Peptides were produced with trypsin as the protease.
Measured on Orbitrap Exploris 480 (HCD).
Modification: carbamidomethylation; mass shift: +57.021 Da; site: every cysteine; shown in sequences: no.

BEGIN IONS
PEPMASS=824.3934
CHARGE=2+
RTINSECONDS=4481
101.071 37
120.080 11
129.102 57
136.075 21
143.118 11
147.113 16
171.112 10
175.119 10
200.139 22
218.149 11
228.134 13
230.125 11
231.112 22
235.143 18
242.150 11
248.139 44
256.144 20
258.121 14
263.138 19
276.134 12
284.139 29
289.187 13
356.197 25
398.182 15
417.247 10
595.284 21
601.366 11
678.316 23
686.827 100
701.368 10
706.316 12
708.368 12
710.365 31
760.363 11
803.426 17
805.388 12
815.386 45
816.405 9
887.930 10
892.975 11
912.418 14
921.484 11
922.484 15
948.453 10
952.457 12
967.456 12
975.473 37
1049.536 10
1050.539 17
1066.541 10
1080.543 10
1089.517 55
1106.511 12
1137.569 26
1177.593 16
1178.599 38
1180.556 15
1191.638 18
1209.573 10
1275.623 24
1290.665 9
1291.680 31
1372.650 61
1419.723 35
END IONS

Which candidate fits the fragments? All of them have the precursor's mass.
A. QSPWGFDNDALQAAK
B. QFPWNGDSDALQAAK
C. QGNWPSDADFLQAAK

Result: B, QFPWNGDSDALQAAK. Counting the matched b and y ions gives 6 for A, 12 for B and 5 for C.

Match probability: 99%
Annotation: 147.113 y1, 218.149 y2, 289.187 y3, 417.247 y4, 601.366 y6, 803.426 y8, 975.473 y10, 1089.517 y11, 1372.650 y13, 686.827 y13^2, 760.363 y14^2, 276.134 b2, 129.102 y1-H2O, 200.139 y2-H2O, 678.316 y13-NH3^2, 258.121 b2-H2O, 101.071 a1, 248.139 a2, 815.386 prec-H2O^2, 398.182 PWN internal, 120.080 imm. F
Likely co-fragmented peptide: NLQIQQNVIGESFR (2+, m/z 823.44): 175.119 y1, 228.134 b2, 595.284 y5, 708.368 y6, 921.484 y8, 1049.536 y9, 1177.593 y10